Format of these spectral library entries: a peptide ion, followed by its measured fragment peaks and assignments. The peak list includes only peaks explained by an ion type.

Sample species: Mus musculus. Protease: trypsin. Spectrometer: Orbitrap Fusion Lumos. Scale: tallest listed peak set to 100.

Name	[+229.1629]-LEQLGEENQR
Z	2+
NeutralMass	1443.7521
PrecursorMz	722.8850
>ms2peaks
158.093,16 <y1-NH3>
175.119,56 <y1>
230.171,100 <whole tag>
315.260,14 <a1>
343.255,21 <b1>
417.221,13 <y3>
444.302,9 <a2>
472.297,26 <b2>
600.357,28 <b3>
732.327,14 <y6>
871.507,12 <a6>
899.503,12 <b6>
973.473,11 <y8>
1102.511,10 <y9>
1103.512,11 <y9 isotope>
Posterior probability: 99%

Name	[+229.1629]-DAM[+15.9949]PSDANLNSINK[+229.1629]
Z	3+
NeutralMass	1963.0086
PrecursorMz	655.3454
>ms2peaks
228.135,7 <int. NL>
230.171,100 <whole tag>
282.109,14 <int. PSD-H2O>
300.120,18 <int. PSD>
345.198,11 <b1>
376.276,49 <y1>
416.235,33 <b2>
473.292,12 <y2-NH3>
490.319,78 <y2>
499.272,28 <b3-CH4SO>
563.270,86 <b3>
603.403,22 <y3>
690.435,19 <y4>
787.452,10 <y5-NH3>
798.383,29 <b6-CH4SO>
804.477,21 <y5>
862.381,21 <b6>
869.419,9 <b7-CH4SO>
933.418,10 <b7>
983.462,18 <b8-CH4SO>
1047.460,19 <b8>
Posterior probability: 99%

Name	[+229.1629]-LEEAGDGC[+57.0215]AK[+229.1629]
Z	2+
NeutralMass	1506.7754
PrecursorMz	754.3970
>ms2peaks
230.171,100 <whole tag>
315.260,22 <a1>
343.255,26 <b1>
376.276,21 <y1>
444.302,10 <a2>
447.313,12 <y2>
472.297,28 <b2>
573.346,10 <a3>
601.340,27 <b3>
607.344,4 <y3>
644.381,4 <a4>
664.365,43 <y4>
672.377,12 <b4>
729.398,7 <b5>
779.392,4 <y5>
836.413,13 <y6>
844.425,32 <b6>
901.446,7 <b7>
907.450,12 <y7>
1018.479,3 <y8-H2O>
1033.480,7 <a8>
1036.492,8 <y8>
1061.476,8 <b8>
1132.511,3 <b9>
1165.535,10 <y9>
Posterior probability: 99%

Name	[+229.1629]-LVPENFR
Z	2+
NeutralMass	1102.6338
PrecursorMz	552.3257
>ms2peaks
120.081,27 <immonium F>
158.093,23 <y1-NH3>
175.119,56 <y1>
227.103,9 <int. PE>
230.171,100 <whole tag>
305.162,9 <y2-NH3>
315.260,22 <a1>
322.188,7 <y2>
341.147,17 <int. PEN>
343.255,55 <b1>
414.329,11 <a2>
419.205,10 <y3-NH3>
436.231,19 <y3>
442.324,66 <b2>
488.215,7 <int. PENF>
645.301,19 <y5-NH3>
662.327,33 <y5>
668.419,16 <b4>
761.396,18 <y6>
782.463,12 <b5>
Posterior probability: 99%

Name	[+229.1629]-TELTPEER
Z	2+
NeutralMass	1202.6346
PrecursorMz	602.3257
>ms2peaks
158.093,30 <y1-NH3>
175.119,100 <y1>
199.108,14 <int. TP>
227.103,25 <int. PE>
230.170,83 <whole tag>
287.135,16 <y2-NH3>
304.162,72 <y2>
331.218,17 <b1>
432.265,12 <a2>
460.261,49 <b2>
513.230,25 <y4-NH3>
530.257,14 <y4>
545.350,13 <a3>
573.345,39 <b3>
656.380,15 <b4-H2O>
674.392,49 <b4>
744.387,20 <y6>
900.486,9 <b6>
Posterior probability: 99%